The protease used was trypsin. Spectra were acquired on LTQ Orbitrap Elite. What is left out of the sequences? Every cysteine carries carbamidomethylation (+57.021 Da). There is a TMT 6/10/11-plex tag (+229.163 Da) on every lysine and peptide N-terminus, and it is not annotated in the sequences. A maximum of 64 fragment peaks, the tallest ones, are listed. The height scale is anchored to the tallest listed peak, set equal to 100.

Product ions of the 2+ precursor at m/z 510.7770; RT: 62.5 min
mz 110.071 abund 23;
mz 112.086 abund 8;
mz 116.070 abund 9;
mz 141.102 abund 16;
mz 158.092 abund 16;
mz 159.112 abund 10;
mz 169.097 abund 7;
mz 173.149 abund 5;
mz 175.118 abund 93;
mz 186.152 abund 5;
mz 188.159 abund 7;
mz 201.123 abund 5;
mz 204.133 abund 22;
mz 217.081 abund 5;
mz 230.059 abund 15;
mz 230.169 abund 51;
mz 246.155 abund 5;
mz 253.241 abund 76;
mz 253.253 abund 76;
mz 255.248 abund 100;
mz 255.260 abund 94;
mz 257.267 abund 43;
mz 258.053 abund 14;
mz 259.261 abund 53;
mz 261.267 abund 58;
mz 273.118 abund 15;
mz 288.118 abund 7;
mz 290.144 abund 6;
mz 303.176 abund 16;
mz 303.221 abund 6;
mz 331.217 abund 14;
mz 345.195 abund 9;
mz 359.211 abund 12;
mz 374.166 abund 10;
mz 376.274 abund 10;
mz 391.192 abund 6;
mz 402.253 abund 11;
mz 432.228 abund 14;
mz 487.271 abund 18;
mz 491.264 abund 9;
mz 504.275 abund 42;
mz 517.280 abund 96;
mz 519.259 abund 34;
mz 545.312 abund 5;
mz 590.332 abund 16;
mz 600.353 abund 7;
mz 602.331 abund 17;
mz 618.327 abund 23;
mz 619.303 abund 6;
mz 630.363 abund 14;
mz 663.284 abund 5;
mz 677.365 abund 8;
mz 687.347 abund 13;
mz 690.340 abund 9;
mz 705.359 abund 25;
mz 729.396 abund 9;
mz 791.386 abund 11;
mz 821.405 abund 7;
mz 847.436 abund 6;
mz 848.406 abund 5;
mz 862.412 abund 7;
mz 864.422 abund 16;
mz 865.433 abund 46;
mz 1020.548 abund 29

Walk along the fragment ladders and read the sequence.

Precursor neutral mass is 1019.539 Da (m/z 510.7770, charge state 2+).

Beginning at water plus a proton (19.018), read the y ions from the C-terminus:
y1 175.118: +156.100 = R
y2 290.144: +115.026 = D
y3 391.192: +101.048 = T
y4 504.275: +113.083 = L/I
y5 619.303: +115.028 = D
y6 690.340: +71.037 = A
From the final y ion to the whole peptide (MH+): 330.21 = T with the terminal +229.16

b-ion ladder, read starting at the N-terminus, from a single proton (1.007):
b1 331.217: +330.210 = T with the terminal +229.16
b2 402.253: +71.036 = A
b3 517.280: +115.027 = D
b4 630.363: +113.083 = L/I
Last b ion to whole peptide (MH+, less water): 372.17 = tentatively W + W

Match = TADITDR, mass (calc.) = 1019.545 Da. These steps cannot tell L from I.

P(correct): 0.99
Labelled peaks:
112.09: imm(R-NH3)
158.09: y1-NH3
175.12: y1
230.17: whole tag
273.12: y2-NH3
290.14: y2
303.22: a1
331.22: b1
374.17: y3-NH3
391.19: y3
402.25: b2
504.28: y4
517.28: b3
619.30: y5
630.36: b4
690.34: y6
1020.55: precursor